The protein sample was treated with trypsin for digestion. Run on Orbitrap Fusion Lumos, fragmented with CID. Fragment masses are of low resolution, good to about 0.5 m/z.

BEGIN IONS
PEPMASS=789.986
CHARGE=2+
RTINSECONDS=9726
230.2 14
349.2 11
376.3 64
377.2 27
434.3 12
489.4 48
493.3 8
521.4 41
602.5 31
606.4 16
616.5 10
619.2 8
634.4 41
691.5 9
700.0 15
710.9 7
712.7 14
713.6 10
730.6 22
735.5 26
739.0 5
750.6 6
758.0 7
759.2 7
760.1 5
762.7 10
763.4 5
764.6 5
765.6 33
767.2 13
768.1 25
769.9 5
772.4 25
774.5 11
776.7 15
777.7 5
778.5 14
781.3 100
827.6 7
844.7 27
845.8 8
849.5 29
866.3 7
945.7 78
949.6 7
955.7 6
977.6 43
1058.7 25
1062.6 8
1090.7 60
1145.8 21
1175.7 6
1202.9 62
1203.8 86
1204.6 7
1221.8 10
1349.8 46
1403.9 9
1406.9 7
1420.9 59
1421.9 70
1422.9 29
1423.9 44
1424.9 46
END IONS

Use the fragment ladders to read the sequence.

The precursor ion (m/z 789.986, charge 2+) has a neutral mass of 1577.957 Da.

y ions: C-terminus first, starting mass water plus a proton (19.018):
y1 376.3: +357.3 = K(+229.16)
y2 489.4: +113.1 = L/I
y3 602.5: +113.1 = L/I
y4 730.6: +128.1 = Q
y5 844.7: +114.1 = N
y6 945.7: +101.0 = T
y7 1058.7: +113.0 = L/I
y8 1145.8: +87.1 = S
y9 1202.9: +57.1 = G
MH+ minus the last y ion: 376.1 = F with the terminal +229.16

We read the b series from the N-terminus, starting from a proton (1.007):
b2 434.3: +433.3 = a gap that fits F + G, or G + M(+15.99), after taking off the terminal +229.16 (order open)
b3 521.4: +87.1 = S
b4 634.4: +113.0 = L/I
b5 735.5: +101.1 = T
b6 849.5: +114.0 = N
b7 977.6: +128.1 = Q
b8 1090.7: +113.1 = L/I
b9 1203.8: +113.1 = L/I
Remainder from the last b ion to MH+ minus water: 357.2 = K(+229.16)

Match: [+229.1629]-FGSITNQLLK[+229.1629], calculated mass 1577.955 Da. These steps cannot tell L from I.

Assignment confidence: 99%
Identified fragments: a1+ = 349.2 | y1+ = 376.3 | b2+ = 434.3 | y2+ = 489.4 | a3+ = 493.3 | b3+ = 521.4 | y3+ = 602.5 | a4+ = 606.4 | b4-H2O+ = 616.5 | b4+ = 634.4 | y4+ = 730.6 | b5+ = 735.5 | precursor-H2O++ = 781.3 | y5-NH3+ = 827.6 | y5+ = 844.7 | y5+ 13C = 845.8 | b6+ = 849.5 | y6+ = 945.7 | a7+ = 949.6 | b7+ = 977.6 | y7+ = 1058.7 | a8+ = 1062.6 | b8+ = 1090.7 | y8+ = 1145.8 | a9+ = 1175.7 | y9+ = 1202.9 | b9+ = 1203.8 | b9+ 13C = 1204.6